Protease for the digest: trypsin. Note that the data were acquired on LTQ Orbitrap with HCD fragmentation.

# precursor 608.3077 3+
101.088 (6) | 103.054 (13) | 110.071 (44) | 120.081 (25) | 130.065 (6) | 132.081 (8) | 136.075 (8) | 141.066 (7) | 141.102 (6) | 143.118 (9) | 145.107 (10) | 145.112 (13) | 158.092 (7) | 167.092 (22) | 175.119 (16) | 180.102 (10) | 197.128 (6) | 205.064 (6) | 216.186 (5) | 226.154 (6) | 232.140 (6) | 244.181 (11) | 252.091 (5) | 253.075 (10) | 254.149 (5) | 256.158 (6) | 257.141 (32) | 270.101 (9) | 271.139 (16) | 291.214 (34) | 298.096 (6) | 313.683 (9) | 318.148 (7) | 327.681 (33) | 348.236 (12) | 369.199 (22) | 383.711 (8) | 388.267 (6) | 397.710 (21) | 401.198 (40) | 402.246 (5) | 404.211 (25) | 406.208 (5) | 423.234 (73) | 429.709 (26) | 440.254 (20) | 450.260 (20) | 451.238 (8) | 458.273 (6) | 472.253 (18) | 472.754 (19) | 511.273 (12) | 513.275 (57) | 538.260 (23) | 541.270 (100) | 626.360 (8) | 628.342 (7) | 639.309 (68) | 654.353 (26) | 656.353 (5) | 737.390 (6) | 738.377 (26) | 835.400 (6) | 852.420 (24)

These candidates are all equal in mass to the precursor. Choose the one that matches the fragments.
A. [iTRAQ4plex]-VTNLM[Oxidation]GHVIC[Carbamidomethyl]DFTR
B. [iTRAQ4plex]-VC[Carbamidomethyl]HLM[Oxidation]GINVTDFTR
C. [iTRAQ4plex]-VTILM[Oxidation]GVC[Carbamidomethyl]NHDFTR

B, which is [iTRAQ4plex]-VC[Carbamidomethyl]HLM[Oxidation]GINVTDFTR. Matching b and y ions: 4 for A, 14 for B and 4 for C.

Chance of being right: 0.99
Assigned peaks:
- 175.12: y1
- 423.23: y3
- 538.26: y4
- 639.31: y5
- 738.38: y6
- 852.42: y7
- 244.18: b1
- 404.21: b2
- 541.27: b3
- 271.14: b3(2+)
- 654.35: b4
- 327.68: b4(2+)
- 401.20: b5(2+)
- 429.71: b6(2+)
- 158.09: y1-17
- 406.21: y3-17
- 835.40: y7-17
- 737.39: b5-64
- 216.19: a1
- 513.28: a3
- 626.36: a4
- 205.06: int(M[Oxidation]G)
- 270.10: int(C[Carbamidomethyl]H-28)
- 298.10: int(C[Carbamidomethyl]H)
- 318.15: int(LM[Oxidation]G)
- 110.07: imm(H)
- 120.08: imm(F)